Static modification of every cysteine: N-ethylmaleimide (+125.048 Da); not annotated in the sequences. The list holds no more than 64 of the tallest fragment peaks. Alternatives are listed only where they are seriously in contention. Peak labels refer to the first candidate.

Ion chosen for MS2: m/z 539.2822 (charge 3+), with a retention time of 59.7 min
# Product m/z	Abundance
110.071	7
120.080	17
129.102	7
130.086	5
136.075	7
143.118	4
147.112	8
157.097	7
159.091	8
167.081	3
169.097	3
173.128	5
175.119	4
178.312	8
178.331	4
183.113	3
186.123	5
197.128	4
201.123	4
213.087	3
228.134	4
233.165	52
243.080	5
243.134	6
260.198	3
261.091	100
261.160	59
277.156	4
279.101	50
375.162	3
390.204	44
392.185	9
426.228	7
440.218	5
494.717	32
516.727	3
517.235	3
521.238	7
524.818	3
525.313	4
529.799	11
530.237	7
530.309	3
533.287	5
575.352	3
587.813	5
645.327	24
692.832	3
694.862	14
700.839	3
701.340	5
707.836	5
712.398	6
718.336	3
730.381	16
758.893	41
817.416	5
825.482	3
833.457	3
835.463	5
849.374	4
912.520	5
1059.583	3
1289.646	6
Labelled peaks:
ion	m/z
y1 +K	147.112
y2 +L	260.198
y6	712.398
y7 +L	825.482
y8 +S	912.520
y9 +F	1059.583
y10(2+) +D	587.813
y11 +D	1289.646
y11(2+)	645.327
y12(2+) +V	694.862
y13(2+) +A	730.381
y14(2+) +G	758.893
b2 +VG	157.097
b3 +A	228.134
y1-NH3	130.086
a2	129.102
precursor-H2O(3+)	533.287
imm H	110.071
imm F	120.080
Top hit: VGAVDDFSLHESVLK
Probability correct: 0.99
Alternatives: none close
Elemental formula: C72H114N18O24
Calculated mass: 1614.8253 Da
Matched intensity: 26%
Cleavages seen: 11 of 14
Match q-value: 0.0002
Organism: Rhodotorula toruloides

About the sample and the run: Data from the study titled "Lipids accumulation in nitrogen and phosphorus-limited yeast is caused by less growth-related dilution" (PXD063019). The study's record names Yarrowia lipolytica and Rhodotorula toruloides. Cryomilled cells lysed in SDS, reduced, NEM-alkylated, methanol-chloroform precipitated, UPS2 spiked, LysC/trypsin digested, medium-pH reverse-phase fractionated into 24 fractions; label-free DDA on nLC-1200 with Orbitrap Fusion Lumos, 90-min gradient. Sample details: strain: IFO0880; material: cells; method: label-free data-dependent acquisition, Orbitrap Fusion Lumos. Peptides were produced with trypsin as the protease. Method used for fragmentation: HCD.